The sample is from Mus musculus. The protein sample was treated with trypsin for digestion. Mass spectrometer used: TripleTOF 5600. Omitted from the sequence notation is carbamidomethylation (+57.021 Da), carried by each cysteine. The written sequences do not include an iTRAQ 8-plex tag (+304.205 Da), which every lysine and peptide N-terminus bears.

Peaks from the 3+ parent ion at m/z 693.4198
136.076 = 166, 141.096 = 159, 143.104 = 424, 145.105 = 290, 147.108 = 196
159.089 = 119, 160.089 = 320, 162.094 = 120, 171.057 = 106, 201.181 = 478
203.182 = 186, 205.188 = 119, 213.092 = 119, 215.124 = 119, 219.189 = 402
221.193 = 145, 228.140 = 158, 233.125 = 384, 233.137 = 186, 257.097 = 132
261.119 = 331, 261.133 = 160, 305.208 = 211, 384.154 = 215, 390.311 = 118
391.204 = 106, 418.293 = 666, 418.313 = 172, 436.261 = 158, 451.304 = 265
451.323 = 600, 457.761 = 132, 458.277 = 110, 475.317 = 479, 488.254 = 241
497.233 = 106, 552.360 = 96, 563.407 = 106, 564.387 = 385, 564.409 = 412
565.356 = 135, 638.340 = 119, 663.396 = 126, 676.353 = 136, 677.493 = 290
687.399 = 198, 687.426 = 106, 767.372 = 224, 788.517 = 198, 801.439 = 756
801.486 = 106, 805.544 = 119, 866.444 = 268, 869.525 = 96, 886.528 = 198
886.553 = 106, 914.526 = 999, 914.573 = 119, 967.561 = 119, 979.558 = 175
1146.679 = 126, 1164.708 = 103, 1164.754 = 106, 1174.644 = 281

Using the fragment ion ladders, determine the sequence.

The precursor m/z of 693.4198 at charge 3+ translates to a neutral mass of 2077.238 Da.

y series, C-terminal residue first, counted from water plus a proton (19.018):
y1 451.323: +432.305 = K(+304.21)
y2 564.409: +113.086 = L/I
y3 677.493: +113.084 = L/I
y4 805.544: +128.051 = Q
From the final y ion to the full peptide (MH+): 1272.70 = a gap of unknown composition

b series, N-terminal residue first, counted from a proton (1.007):
b1 418.293: +417.286 = L/I with the terminal +304.21
b2 475.317: +57.024 = G
b4 687.399: +212.082 = possibly D + P (order not shown)
b5 801.439: +114.040 = N
b6 914.526: +113.087 = L/I
b8 1174.644: +260.118 = possibly L/I + M(+15.99), or P + Y (order not shown)

Between the cleavages of b 1174.644 and y 805.544, by the precursor mass: 99.06 = V

Combined: LG(212.082 Da)NL(260.118 Da)VQLLK. These steps give only the mass of each gap. Any L could be I.

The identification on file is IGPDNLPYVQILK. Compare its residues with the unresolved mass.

The gap of 212.082 is PD, calculated 212.080.
The gap of 260.118 is PY, calculated 260.116.
Peptide mass: 2077.240 Da (calculated).

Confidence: firm, 99%
Peak identities: imm. Y = 136.076; internal GPDN = 384.154; b1 = 418.293; y1 = 451.323; b2 = 475.317; internal NLPY = 488.254; y2 = 564.409; y3 = 677.493; b4 = 687.399; prec-H2O^3+ = 687.426; y4-NH3 = 788.517; b5 = 801.439; y4 = 805.544; a6 = 886.528; b6 = 914.526; y7 = 1164.708; b8 = 1174.644